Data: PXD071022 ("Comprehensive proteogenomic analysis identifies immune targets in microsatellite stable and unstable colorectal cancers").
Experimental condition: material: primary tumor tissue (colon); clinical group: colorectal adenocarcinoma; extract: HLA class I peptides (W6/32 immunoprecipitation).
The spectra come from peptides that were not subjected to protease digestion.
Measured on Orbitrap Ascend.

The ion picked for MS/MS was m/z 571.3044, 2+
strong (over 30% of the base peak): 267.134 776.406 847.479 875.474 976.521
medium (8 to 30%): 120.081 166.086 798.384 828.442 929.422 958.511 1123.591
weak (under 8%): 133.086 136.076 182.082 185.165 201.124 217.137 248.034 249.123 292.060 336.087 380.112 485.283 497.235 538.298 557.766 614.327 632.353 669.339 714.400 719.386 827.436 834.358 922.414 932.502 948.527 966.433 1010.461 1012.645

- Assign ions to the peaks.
  y1 (166.09) | y2 (267.13) | b4 (485.28) | b5 (632.35) | b6 (719.39) | b7 (776.41) | b8 (875.47) | b9 (976.52) | y2-H2O (249.12) | b9-H2O (958.51) | a8 (847.48) | a9 (948.53) | LS internal (201.12) | F immonium (120.08)

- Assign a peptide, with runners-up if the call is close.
  RQLSFSGVTF
Posterior probability: 99%
Other contenders: none
Probable co-eluting peptide: VLMEMSYRL [z=2] - y4 (538.30) | y5 (669.34) | y6 (798.38) | y7 (929.42)